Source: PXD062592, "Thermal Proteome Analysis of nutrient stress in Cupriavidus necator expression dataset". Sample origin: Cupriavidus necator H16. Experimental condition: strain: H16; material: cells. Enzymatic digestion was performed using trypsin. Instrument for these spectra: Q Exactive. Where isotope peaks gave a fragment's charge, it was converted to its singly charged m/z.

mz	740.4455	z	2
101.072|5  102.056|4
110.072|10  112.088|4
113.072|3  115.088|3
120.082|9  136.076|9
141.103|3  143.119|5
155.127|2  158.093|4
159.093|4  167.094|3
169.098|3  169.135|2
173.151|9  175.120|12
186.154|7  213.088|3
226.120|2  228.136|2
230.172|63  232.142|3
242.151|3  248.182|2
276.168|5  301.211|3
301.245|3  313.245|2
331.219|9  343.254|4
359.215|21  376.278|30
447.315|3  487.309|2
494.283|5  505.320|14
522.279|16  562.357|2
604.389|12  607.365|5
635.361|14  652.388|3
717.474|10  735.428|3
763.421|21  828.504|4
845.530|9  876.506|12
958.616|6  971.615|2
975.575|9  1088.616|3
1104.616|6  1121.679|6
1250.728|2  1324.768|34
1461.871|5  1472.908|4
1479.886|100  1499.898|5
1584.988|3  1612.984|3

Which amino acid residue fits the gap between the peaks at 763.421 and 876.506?
Gap: 113.085 | Match: leucine or isoleucine (L/I) | Residue mass: 113.084

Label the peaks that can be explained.
376.28	y1
505.32	y2
604.39	y3
717.47	y4
845.53	y5
958.62	y6
1121.68	y7
359.22	b1
522.28	b2
635.36	b3
763.42	b4
876.51	b5
975.58	b6
1104.62	b7
487.31	y2-H2O
828.50	y5-NH3
331.22	a1
494.28	a2
607.37	a3
735.43	a4
1479.89	precursor
101.07	imm(Q)
102.06	imm(E)
136.08	imm(Y)
230.17	tag ion

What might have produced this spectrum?
[+229.1629]-EYLQLVEK[+229.1629] (near certain, 99%)

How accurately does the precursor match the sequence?
The computed m/z is 740.4448; the error is therefore +1.0 ppm.

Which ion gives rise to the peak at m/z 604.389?
The ion observed at m/z 604.389 is y3. It represents the last 3 residues (VEK), charge 1+.

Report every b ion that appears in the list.
b1, b2, b3, b4, b5, b6 and b7.